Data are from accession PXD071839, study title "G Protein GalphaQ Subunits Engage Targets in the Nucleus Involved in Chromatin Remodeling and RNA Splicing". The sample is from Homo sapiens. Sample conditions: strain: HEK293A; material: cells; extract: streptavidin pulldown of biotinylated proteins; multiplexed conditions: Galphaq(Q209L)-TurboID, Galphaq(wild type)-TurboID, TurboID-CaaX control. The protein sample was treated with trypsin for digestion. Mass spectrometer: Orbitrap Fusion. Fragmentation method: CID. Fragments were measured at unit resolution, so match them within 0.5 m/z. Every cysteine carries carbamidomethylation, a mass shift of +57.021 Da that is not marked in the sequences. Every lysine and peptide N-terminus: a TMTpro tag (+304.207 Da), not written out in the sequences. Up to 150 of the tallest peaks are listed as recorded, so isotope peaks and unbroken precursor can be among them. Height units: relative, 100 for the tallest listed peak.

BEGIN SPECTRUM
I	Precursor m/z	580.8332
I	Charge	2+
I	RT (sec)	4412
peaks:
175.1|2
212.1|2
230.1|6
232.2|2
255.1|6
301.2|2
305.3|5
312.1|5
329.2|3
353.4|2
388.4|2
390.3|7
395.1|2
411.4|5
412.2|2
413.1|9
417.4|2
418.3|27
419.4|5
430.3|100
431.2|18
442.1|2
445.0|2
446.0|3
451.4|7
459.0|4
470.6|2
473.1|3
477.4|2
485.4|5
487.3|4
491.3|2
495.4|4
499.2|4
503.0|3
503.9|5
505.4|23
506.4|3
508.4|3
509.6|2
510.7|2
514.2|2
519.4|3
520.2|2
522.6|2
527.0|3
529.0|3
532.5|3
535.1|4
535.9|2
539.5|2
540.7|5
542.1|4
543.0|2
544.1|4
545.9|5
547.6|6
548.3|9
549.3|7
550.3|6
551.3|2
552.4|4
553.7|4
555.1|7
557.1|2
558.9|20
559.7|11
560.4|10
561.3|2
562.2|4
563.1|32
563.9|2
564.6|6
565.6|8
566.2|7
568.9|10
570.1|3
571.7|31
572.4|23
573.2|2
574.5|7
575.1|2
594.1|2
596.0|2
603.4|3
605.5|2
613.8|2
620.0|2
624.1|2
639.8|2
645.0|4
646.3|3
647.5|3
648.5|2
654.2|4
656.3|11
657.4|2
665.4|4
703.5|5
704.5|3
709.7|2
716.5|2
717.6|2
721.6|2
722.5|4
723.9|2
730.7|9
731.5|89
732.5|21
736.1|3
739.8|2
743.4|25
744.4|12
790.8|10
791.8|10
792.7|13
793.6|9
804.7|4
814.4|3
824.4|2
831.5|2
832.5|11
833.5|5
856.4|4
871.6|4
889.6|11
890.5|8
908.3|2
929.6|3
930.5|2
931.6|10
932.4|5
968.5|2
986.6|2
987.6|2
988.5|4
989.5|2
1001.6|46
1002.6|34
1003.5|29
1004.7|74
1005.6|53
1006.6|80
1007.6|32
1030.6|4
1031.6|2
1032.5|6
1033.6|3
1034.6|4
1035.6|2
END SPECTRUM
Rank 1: LSPETGPR [0.99]
Mods: only the fixed ones
Chemical formula: C44[13C]7H86N12[15N]2O16
Calculated monoisotopic mass: 1159.6522 Da
Protein's organism: Homo sapiens
Neutral mass: 1159.652 Da
Annotated peaks: 175.1 is y1 | 255.1 is y2-17 | 329.2 is y3 | 390.3 is a1 | 418.3 is b1 | 419.4 is b1 13C | 430.3 is y4 | 431.2 is y4 13C | 477.4 is a2 | 487.3 is b2-18 | 505.4 is b2 | 506.4 is b2 13C | 571.7 is precursor-18^2+ | 656.3 is y6 | 657.4 is y6 13C | 731.5 is b4 | 732.5 is b4 13C | 743.4 is y7 | 744.4 is y7 13C | 832.5 is b5 | 833.5 is b5 13C | 889.6 is b6 | 890.5 is b6 13C | 986.6 is b7